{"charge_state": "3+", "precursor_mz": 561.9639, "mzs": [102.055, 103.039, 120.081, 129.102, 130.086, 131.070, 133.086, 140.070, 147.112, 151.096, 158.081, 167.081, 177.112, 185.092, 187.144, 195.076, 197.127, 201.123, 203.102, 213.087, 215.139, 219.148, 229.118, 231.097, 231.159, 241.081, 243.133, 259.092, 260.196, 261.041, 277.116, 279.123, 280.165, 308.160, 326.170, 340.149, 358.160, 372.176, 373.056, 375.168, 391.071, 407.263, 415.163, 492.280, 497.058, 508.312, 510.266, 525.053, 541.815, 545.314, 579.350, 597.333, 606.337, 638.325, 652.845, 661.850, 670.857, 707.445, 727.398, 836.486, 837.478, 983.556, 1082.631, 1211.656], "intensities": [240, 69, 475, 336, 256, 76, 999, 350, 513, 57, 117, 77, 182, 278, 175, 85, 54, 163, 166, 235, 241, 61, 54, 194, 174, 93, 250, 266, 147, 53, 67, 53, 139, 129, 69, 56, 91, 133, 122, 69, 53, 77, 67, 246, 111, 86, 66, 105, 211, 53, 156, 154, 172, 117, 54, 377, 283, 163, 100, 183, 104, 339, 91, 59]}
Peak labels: 147.11 is y1; 260.20 is y2; 407.26 is y3; 508.31 is y4; 579.35 is y5; 707.45 is y6; 836.49 is y7; 983.56 is y8; 492.28 is y8^2; 1082.63 is y9; 541.82 is y9^2; 1211.66 is y10; 606.34 is y10^2; 670.86 is y11^2; 727.40 is y12^2; 231.10 is b2; 129.10 is y1-18; 130.09 is y1-17; 597.33 is y10-18^2; 661.85 is y11-18^2; 213.09 is b2-18; 326.17 is b3-18; 102.06 is a1; 203.10 is a2; 187.14 is internal TL-28; 197.13 is internal TL-18; 201.12 is internal EV-28; 215.14 is internal TL; 229.12 is internal EV; 241.08 is internal EE-18; 243.13 is internal LE; 259.09 is internal EE; 277.12 is internal FE; 340.15 is internal EEV-18; 358.16 is internal EEV; 372.18 is internal LEE; 120.08 is imm(F)
Putative IDs:
1. ETLEEVFEKATFIK (prob. 99%)
Monoisotopic mass: 1682.8767 Da | Mass error: -4.1 ppm | Intensity explained: 65% | Cleavages seen: 12 of 13 | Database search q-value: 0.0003 | Protein match: Nucleolin (Ncl, P09405) | Residues: 501-514 | Order not fixed by the main ion series: E1-T2

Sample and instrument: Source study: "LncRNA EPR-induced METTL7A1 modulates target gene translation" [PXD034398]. This one is from Mus musculus. Proteolytic enzyme: trypsin. Data acquired on Q Exactive.